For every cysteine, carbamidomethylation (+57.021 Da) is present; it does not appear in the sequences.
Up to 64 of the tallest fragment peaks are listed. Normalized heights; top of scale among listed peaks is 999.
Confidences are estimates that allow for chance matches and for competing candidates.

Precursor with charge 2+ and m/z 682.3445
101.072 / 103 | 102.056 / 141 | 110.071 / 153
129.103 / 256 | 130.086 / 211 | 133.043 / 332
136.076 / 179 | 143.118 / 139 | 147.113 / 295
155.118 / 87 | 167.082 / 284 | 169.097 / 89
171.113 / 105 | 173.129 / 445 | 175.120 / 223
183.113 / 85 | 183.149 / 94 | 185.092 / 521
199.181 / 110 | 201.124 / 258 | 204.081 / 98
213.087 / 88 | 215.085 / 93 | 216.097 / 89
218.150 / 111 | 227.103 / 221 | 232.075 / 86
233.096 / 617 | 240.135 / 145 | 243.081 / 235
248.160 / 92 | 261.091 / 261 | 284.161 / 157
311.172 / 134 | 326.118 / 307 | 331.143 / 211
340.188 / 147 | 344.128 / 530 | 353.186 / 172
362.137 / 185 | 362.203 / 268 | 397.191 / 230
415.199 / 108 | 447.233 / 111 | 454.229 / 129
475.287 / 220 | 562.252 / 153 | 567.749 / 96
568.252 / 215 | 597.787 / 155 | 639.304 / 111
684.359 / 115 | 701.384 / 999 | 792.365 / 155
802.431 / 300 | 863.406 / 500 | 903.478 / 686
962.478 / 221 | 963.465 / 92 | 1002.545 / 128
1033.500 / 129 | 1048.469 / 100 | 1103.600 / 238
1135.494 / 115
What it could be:
#1 EMTVTTPEINTK, very strong
Modified residues: none | Chemical formula: C57H98N14O22S | Calculated monoisotopic mass: 1362.6701 Da | Error: +3.2 ppm | Cleavages seen: 9 of 11 | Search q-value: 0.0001 | Precursor neutral mass: 1362.674 Da | Stretches of unproven order: E1-M2, P7-E8
Matched peaks:
ion	m/z
a1	102.056
y1-H2O	129.103
y1-NH3	130.086
y1	147.113
TV-CO internal	173.129
TV-H2O internal	183.113
TV internal	201.124
NT internal	216.097
PE internal	227.103
a2	233.096
b2-H2O	243.081
y2	248.160
b2	261.091
PEI internal	340.188
b3-H2O	344.128
b3	362.137
y3	362.203
PEIN internal	454.229
y4	475.287
b5	562.252
y6-NH3	684.359
y6	701.384
y7	802.431
y8	903.478
y9	1002.545
y10	1103.600
Apparently also in the isolation window: GLCAVAQCESLR (2+, m/z 682.33): b2 171.113, y1 175.120, b3 331.143, y6 792.365, y7 863.406, y8 962.478

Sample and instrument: Enzyme: trypsin. Ion dissociation was performed by HCD.